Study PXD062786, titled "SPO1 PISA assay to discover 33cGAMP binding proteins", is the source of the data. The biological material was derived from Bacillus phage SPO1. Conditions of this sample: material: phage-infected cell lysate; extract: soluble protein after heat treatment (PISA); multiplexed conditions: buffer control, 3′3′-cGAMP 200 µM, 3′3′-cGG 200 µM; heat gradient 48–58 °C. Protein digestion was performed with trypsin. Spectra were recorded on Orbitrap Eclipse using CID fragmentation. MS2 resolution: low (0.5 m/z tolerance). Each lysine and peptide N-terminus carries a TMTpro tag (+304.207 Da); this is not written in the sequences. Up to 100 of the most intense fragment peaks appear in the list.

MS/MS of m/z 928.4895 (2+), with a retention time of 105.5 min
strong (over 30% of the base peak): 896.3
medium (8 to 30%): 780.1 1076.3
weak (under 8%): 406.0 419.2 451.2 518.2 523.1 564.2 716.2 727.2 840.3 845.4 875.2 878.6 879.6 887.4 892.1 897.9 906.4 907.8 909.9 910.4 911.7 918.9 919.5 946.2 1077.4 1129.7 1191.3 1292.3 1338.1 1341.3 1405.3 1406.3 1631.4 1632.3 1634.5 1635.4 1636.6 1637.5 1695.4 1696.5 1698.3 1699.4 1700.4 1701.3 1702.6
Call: NVM[+15.9949]DGYEYLK, 99%
Chemical formula: C71[13C]14H132N14[15N]4O25S; Theoretical neutral mass: 1854.9683 Da; Matched intensity: 17%; Backbone bonds with an ion: 4 of 9; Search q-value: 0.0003; Residues whose order the peaks leave open: N1-M3, G5-E7, Y8-L9
Assigned peaks:
y(1)+	451.2
y(3)+	727.2
b(4)+	780.1
y(6)+	1076.3
y(6)+ iso1	1077.4
y(7)+	1191.3
b(9)+	1405.3
b(9)+ iso1	1406.3